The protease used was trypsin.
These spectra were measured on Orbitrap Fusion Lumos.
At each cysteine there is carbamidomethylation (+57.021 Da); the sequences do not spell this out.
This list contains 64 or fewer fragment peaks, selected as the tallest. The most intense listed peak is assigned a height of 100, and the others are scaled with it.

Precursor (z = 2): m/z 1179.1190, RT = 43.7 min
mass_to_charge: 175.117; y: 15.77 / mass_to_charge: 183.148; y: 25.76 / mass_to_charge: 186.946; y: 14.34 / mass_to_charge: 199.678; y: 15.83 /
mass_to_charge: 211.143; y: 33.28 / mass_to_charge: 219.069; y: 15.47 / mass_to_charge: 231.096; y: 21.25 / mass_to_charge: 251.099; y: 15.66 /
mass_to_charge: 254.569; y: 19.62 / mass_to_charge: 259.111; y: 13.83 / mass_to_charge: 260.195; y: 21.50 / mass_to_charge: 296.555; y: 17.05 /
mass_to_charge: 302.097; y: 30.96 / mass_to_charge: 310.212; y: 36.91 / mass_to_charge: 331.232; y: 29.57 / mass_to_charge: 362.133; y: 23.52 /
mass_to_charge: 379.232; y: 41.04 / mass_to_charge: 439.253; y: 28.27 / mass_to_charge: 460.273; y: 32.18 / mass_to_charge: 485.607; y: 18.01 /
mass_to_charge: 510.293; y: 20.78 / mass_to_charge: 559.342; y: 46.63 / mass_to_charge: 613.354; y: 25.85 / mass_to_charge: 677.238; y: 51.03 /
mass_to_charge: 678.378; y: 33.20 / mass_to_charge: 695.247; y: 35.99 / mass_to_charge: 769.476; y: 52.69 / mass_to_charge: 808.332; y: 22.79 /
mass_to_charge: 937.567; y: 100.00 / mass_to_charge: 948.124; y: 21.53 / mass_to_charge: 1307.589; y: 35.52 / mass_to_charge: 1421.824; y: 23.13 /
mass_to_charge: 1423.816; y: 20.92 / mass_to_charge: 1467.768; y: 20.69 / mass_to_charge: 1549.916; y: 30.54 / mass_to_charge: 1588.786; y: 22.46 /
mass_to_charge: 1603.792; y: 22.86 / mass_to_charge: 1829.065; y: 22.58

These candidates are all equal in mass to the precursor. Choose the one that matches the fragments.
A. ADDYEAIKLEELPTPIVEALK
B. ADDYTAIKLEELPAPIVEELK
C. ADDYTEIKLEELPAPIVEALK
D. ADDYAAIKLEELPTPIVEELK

C.

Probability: 0.99
Annotation: 260.195 is y2, 331.232 is y3, 460.273 is y4, 559.342 is y5, 769.476 is y7, 937.567 is y9, 1421.824 is y13, 1549.916 is y14, 302.097 is b3, 695.247 is b6, 808.332 is b7, 1307.589 is b11, 1588.786 is b14, 677.238 is b6-18, 183.148 is internal LP-28, 211.143 is internal LP, 231.096 is internal TE, 310.212 is internal PIV, 379.232 is internal LPAP, 439.253 is internal PIVE, 510.293 is internal PIVEA